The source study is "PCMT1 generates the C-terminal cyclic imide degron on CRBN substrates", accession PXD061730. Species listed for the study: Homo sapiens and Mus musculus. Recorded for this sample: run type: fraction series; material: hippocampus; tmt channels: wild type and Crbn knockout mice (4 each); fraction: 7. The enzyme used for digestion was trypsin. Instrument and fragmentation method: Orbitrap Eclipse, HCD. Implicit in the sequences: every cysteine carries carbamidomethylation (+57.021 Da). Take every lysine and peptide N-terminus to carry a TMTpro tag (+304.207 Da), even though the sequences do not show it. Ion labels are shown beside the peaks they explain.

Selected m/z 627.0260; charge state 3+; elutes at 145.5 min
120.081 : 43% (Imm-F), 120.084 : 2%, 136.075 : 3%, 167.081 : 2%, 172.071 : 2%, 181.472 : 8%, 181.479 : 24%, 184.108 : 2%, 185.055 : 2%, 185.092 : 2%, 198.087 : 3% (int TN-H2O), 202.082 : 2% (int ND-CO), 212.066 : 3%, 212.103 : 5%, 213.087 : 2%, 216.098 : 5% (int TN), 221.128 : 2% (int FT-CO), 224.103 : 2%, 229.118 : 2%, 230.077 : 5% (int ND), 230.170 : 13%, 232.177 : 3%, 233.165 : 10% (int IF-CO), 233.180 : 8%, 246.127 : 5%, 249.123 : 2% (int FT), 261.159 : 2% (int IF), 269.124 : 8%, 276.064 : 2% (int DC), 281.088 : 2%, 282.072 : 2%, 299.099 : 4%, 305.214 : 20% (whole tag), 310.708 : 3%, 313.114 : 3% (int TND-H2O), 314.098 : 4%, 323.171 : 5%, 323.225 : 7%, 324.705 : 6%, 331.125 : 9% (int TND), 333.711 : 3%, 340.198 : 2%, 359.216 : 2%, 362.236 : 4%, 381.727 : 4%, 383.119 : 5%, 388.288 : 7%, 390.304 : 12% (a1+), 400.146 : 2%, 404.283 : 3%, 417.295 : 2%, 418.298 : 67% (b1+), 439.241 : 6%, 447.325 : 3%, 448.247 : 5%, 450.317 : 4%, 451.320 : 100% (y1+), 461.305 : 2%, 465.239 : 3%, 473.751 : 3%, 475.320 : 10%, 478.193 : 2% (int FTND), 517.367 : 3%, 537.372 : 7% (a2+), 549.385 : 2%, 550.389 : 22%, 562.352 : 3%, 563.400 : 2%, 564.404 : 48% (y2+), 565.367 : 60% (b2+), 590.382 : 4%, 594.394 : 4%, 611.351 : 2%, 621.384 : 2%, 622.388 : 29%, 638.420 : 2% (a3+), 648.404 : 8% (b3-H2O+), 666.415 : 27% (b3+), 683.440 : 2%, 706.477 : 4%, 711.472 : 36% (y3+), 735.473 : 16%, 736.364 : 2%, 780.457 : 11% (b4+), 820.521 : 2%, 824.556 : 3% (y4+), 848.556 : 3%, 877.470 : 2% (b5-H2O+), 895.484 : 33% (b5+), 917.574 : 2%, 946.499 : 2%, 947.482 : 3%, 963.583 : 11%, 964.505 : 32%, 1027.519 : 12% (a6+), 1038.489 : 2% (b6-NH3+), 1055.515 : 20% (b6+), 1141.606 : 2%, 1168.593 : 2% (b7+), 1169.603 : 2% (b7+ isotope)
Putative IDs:
#1 LFTNDCIFLK, 99%
Modified residues: only the fixed ones | Elemental formula: C75[13C]14H141N15[15N]4O22S | Theoretical neutral mass: 1878.0570 Da | Bonds covered: 9 of 9 | Observed mass: 1878.056 Da | Residues whose order the peaks leave open: none